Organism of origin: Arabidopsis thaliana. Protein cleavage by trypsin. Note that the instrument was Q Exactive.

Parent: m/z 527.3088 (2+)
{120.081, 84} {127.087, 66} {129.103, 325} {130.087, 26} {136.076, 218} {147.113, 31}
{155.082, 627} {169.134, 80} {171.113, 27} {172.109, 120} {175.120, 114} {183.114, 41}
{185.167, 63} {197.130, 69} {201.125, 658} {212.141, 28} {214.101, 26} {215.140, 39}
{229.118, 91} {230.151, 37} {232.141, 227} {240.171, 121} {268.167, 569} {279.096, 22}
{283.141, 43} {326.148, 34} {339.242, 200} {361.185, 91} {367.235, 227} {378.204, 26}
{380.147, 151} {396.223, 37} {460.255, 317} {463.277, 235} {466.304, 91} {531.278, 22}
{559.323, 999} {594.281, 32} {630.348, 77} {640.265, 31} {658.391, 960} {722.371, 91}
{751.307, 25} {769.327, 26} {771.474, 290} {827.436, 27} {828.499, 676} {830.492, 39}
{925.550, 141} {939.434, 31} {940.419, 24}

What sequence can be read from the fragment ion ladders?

The neutral mass is 1052.603 Da for the 2+ precursor at m/z 527.3088.

We read the y series from the C-terminus, starting from water plus a proton (19.018):
y1 175.120: +156.102 = R
y2 232.141: +57.021 = G
y3 361.185: +129.044 = E
y4 460.255: +99.070 = V
y5 559.323: +99.068 = V
y6 658.391: +99.068 = V
y7 771.474: +113.083 = L/I
y8 828.499: +57.025 = G
y9 925.550: +97.051 = P
Last y ion to MH+: 128.06 = tentatively Q, or A + G, order unknown

Take a proton (1.007) as the start and read the b series from the N-terminus:
b(n) 283.141: +282.134 = residues not identified by this step
b(n) 396.223: +113.082 = L/I

Combined: [128.06]PGLVVVEGR. These steps give only the mass of each gap. Mass does not tell L from I, so L stands for either.

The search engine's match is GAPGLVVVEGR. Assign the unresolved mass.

128.06: GA, 128.059 by calculation
The peptide's calculated mass is 1052.598 Da.

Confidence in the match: 0.99
Fragment annotation: 127.087 int(PG-CO), 155.082 int(PG), 171.113 int(GL), 175.120 y1, 201.125 int(VE-CO), 229.118 int(VE), 232.141 y2, 268.167 int(PGL), 283.141 b4, 361.185 y3, 367.235 int(PGLV), 396.223 b5, 460.255 y4, 463.277 y9++, 466.304 int(PGLVV), 559.323 y5, 658.391 y6, 771.474 y7, 828.499 y8, 925.550 y9